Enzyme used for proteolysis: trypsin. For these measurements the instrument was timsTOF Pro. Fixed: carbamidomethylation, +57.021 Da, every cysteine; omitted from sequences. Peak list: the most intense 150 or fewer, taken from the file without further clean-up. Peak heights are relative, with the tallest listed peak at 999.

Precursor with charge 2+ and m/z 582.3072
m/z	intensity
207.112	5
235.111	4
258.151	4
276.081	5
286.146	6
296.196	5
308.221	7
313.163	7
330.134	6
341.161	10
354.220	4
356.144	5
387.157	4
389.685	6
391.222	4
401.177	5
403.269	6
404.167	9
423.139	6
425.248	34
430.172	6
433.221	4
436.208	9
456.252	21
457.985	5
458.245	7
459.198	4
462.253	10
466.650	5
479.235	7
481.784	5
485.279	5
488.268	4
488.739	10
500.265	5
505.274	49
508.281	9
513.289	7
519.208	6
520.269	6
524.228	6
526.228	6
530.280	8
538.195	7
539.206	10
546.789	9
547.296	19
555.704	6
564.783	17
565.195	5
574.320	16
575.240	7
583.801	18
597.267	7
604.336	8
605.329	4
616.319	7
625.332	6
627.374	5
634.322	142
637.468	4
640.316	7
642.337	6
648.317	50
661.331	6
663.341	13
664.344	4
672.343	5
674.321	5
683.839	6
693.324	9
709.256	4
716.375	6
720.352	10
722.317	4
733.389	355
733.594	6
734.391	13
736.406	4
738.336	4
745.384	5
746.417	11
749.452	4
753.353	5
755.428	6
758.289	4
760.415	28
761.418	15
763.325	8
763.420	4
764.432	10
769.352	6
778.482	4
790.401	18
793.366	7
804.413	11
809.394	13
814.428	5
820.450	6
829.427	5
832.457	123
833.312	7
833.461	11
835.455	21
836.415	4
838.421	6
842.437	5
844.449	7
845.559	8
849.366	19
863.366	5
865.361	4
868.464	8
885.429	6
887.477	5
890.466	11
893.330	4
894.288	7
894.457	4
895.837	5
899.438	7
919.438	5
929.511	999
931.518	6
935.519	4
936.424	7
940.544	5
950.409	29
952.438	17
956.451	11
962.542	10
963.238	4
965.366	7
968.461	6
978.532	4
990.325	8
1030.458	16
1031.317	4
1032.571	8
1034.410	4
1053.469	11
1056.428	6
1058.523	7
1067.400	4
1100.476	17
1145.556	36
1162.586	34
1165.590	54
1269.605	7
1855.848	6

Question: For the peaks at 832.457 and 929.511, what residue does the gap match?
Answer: A gap of 97.054 fits proline (P), residue mass 97.053.

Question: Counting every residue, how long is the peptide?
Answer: Length: 10 residues.

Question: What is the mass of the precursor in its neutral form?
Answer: 1162.600 Da; that is (m/z − 1.00728) times 2.

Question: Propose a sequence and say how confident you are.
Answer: AYPVVETTQR
Conf.: 99%

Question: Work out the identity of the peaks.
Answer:
929.51: y8
733.39: y6
634.32: y5
832.46: y7
505.27: y4
456.25: y8-H2O 2+
734.39: y6 M+1
833.46: y7 M+1
546.79: y9 2+
296.20: internal PVV
207.11: a2
235.11: b2

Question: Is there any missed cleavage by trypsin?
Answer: It has none.